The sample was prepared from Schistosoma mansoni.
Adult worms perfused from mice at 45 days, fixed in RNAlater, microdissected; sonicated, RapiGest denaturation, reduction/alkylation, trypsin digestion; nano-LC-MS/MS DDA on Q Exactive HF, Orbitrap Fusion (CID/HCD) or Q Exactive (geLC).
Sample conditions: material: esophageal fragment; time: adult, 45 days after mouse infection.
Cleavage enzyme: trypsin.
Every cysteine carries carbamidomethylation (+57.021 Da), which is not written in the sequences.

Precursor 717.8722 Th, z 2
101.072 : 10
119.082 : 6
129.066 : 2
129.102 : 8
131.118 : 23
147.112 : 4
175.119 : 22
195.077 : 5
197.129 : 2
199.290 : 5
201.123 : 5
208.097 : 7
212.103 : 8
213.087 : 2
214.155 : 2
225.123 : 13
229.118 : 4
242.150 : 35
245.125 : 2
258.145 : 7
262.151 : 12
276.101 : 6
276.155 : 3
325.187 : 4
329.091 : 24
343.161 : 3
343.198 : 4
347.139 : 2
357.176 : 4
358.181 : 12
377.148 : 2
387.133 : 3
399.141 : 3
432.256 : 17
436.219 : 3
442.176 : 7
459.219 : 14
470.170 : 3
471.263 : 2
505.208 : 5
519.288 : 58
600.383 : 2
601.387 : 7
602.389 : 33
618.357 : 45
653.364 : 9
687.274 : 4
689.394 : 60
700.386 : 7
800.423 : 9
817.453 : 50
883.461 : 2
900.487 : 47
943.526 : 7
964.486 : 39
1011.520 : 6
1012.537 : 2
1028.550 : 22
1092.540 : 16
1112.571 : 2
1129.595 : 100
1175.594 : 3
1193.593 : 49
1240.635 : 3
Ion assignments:
* 175.119 = y1 +R
* 262.151 = y2 +S
* 432.256 = y4 +GL
* 519.288 = y5 +S
* 618.357 = y6 +V
* 689.394 = y7 +A
* 817.453 = y8 +Q
* 964.486 = y9 +M[+15.9949]
* 1092.540 = y10 +Q
* 1193.593 = y11 +T
* 242.150 = b2 +IQ
* 343.198 = b3 +T
* 245.125 = y2-NH3
* 800.423 = y8-NH3
* 900.487 = y9-CH4SO
* 1028.550 = y10-CH4SO
* 1129.595 = y11-CH4SO
* 225.123 = b2-NH3
* 325.187 = b3-H2O
* 214.155 = a2
* 201.123 = int LS
* 258.145 = int AVS
* 276.101 = int QM[+15.9949]
* 347.139 = int M[+15.9949]QA
* 377.148 = int TQM[+15.9949]
* 505.208 = int QTQM[+15.9949]
* 101.072 = Imm-Q
Potential peptides:
#1 IQTQM[+15.9949]QAVSGLSR (confidence 99%)
Mods: oxidation on M5; Theoretical neutral mass: 1433.7297 Da; Mass error: +0.1 ppm; Intensity explained: 73%; Cleavages seen: 10 of 12; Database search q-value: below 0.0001; From protein: Calcium-transporting ATPase (A0A5K4F7M1); Position in protein: 1133-1145; Species: Schistosoma mansoni